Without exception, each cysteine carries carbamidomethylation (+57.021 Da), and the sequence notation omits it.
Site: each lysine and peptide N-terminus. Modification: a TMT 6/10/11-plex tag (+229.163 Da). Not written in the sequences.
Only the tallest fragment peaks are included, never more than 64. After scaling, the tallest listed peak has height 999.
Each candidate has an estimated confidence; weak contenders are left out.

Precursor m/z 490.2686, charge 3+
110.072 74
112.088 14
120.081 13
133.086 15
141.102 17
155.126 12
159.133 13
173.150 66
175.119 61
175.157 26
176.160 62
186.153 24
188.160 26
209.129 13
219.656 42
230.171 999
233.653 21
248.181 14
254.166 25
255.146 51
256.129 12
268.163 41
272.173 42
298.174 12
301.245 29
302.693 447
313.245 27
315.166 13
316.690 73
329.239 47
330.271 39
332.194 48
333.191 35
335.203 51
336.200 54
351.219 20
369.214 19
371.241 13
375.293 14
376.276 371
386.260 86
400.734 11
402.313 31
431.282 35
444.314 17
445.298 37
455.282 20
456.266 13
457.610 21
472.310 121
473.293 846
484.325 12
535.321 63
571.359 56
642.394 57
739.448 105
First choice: VHS[Phospho]PPASLVPR (confidence 99%)
Monoisotopic mass: 1467.7802 Da
Matched intensity: 40%
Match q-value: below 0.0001
Peak annotations: 175.119 -> y1 | 272.173 -> y2 | 371.241 -> y3 | 484.325 -> y4 | 571.359 -> y5 | 642.394 -> y6 | 739.448 -> y7 | 329.239 -> b1 | 233.653 -> b2++ | 255.146 -> y2-NH3 | 535.321 -> b3-H3PO4 | 268.163 -> b3-H3PO4++ | 316.690 -> b4-H3PO4++ | 400.734 -> b6-H3PO4++ | 301.245 -> a1 | 457.610 -> parent-H3PO4+++ | 110.072 -> imm. H | 112.088 -> imm. R-NH3 | 230.171 -> cleaved tag

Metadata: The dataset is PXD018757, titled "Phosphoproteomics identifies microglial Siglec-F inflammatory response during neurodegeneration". The analysed material came from Mus musculus. Experimental condition: method: TMT labelled, phosphopeptide enrichment, LC-MS/MS. The peptides come from proteins digested with trypsin. The peptide ions were fragmented by HCD.